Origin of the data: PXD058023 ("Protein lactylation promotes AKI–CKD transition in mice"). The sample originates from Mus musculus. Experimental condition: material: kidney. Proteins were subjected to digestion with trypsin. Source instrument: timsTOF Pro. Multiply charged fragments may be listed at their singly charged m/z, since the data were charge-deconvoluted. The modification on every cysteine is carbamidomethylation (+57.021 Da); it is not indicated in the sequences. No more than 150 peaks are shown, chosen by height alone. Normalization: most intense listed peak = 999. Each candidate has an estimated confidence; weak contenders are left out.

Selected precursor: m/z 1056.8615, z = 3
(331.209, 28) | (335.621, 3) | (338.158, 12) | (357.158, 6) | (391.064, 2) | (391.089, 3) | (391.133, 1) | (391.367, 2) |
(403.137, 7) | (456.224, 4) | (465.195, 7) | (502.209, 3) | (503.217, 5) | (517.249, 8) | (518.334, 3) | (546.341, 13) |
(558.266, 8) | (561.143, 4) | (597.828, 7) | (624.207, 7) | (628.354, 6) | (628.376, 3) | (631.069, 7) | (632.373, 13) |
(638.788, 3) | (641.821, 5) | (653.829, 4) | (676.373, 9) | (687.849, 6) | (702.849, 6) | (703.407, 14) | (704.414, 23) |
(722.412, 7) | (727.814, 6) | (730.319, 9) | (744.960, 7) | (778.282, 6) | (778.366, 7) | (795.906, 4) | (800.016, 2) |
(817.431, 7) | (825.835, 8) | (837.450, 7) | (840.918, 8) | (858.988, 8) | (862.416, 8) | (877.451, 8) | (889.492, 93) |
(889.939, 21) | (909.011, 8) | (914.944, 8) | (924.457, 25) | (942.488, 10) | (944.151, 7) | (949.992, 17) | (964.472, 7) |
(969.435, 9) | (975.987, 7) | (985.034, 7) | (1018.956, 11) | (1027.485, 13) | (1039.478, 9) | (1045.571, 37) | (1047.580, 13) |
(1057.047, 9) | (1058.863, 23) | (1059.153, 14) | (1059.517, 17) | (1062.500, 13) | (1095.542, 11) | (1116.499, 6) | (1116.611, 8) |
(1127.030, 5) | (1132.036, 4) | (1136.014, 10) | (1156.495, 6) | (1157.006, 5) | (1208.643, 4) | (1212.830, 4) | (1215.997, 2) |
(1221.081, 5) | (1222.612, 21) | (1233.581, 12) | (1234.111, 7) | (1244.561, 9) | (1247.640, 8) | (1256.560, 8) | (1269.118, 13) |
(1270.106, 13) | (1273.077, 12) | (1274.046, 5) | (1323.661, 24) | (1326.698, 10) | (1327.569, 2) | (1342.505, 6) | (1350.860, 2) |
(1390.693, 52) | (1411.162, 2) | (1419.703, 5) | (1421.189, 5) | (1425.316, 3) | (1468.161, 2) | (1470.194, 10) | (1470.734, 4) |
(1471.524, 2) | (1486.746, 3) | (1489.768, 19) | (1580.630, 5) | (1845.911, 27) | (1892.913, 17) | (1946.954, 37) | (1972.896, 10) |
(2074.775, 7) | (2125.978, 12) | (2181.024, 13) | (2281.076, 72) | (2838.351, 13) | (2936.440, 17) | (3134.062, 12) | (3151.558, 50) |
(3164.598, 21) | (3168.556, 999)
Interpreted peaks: {"331.209": "y3", "357.158": "internal PCV", "403.137": "internal NCAG", "632.373": "y5", "653.829": "b13-17^2", "703.407": "y6", "889.492": "y7", "889.939": "b17^2", "914.944": "y16-17^2", "1045.571": "y9", "1062.500": "b20^2", "1116.611": "y10", "1132.036": "b22-17^2", "1222.612": "b12", "1233.581": "b23^2", "1269.118": "b24^2", "1323.661": "b13", "1390.693": "y12", "1411.162": "b26-17^2", "1419.703": "b26^2", "1489.768": "y13", "1845.911": "y16", "1892.913": "b18", "1946.954": "y17", "2181.024": "b21", "2838.351": "b26", "3168.556": "parent"}
Proposed peptide: VAAVETEHGSIQTPCVVNCAGVWASK[+86.0368]VGR, probability 0.40; or none of these, probability 0.60
Observed mass: 3167.563 Da